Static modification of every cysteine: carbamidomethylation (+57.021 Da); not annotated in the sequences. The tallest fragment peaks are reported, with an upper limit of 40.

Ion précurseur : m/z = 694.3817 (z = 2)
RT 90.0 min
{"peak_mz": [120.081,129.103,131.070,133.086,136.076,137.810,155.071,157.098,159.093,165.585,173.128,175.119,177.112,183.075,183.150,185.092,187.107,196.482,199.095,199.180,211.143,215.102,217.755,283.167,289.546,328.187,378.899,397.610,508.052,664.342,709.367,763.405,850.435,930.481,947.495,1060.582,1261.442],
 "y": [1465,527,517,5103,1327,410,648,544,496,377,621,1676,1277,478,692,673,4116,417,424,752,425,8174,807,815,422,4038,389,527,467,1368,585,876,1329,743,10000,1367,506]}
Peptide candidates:
1. DVILPSVFENVR - secure
Mass error: -1.3 ppm; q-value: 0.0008; Residues whose order the peaks leave open: D1-V2, F8-V11
Fragment annotation: y1 (175.119), y5 (664.342), y6 (763.405), y7 (850.435), y8 (947.495), y9 (1060.582), b2 (215.102), b3 (328.187), a2 (187.107), int(PS-CO) (157.098), int(LP-CO) (183.150), int(PS) (185.092), int(LP) (211.143), imm(F) (120.081)

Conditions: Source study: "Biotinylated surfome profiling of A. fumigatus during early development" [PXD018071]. Sample species: Aspergillus fumigatus CEA10. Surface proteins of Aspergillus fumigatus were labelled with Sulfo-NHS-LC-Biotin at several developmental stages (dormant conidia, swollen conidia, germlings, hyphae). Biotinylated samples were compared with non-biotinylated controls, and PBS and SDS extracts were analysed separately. Conditions of this sample: strain: CEA10; extract: SDS buffer extract. Proteolytic enzyme: trypsin. For these measurements the instrument was Q Exactive HF.